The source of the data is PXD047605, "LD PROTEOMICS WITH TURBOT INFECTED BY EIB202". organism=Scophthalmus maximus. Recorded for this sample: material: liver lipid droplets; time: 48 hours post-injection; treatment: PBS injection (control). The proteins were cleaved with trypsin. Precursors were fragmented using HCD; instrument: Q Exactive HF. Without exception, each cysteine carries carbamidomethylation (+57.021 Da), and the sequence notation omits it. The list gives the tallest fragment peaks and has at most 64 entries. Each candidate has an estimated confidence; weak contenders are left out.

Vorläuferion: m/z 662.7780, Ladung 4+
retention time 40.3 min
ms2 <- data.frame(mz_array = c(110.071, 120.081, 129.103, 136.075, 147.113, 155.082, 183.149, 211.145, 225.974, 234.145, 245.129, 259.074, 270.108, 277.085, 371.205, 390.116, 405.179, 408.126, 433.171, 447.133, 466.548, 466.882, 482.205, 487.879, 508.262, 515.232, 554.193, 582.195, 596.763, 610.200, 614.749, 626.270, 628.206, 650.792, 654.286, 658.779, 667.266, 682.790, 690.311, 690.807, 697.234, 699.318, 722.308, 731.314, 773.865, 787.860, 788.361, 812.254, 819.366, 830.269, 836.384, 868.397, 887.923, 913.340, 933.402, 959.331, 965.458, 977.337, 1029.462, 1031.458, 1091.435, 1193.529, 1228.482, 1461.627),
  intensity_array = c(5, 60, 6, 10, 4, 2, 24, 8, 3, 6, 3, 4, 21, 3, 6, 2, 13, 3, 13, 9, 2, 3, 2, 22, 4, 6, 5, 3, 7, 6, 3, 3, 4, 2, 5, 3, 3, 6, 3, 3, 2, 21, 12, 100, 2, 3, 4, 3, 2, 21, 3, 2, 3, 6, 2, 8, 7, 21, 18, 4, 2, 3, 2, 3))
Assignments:
m/z 147.11: y1 +K
m/z 234.15: y2 +S
m/z 371.21: y3 +H
m/z 508.26: y4 +H
m/z 1029.46: y8
m/z 515.23: y8²⁺
m/z 596.76: y9²⁺ +Y
m/z 654.29: y10²⁺ +D
m/z 682.79: y11²⁺ +G
m/z 1461.63: y12 +P
m/z 731.31: y12²⁺
m/z 487.88: y12³⁺
m/z 787.86: y13²⁺ +I
m/z 836.38: y14²⁺ +P
m/z 277.09: b2 +EM[Oxidation]
m/z 408.13: b3 +M
m/z 628.21: b5 +GY
m/z 830.27: b7 +SD
m/z 977.34: b8 +F
m/z 129.10: y1-H2O
m/z 965.46: y8-CH4SO
m/z 650.79: y11-CH4SO²⁺
m/z 699.32: y12-CH4SO²⁺
m/z 722.31: y12-H2O²⁺
m/z 259.07: b2-H2O
m/z 390.12: b3-H2O
m/z 447.13: b4-H2O
m/z 610.20: b5-H2O
m/z 697.23: b6-H2O
m/z 812.25: b7-H2O
m/z 913.34: b8-CH4SO
m/z 959.33: b8-H2O
m/z 155.08: internal PG
m/z 183.15: internal PI-CO
m/z 211.15: internal PI
m/z 245.13: internal FP
m/z 270.11: internal PGD
m/z 433.17: internal PGDY
m/z 110.07: imm(H)
m/z 120.08: imm(F)
m/z 136.08: imm(Y)
m/z 788.36: y13²⁺ iso1
Assignment: EM[Oxidation]MGYSDFPIPGDYPNYM[Oxidation]HHSK
Confidence: confident
Chemical formula: C117H162N28O37S3
Error: +0.4 ppm
Matched intensity: 87%
Cleavages seen: 15 of 21
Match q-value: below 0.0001
Residues whose order the peaks leave open: E1-M2, G4-Y5, S6-D7, P15-M18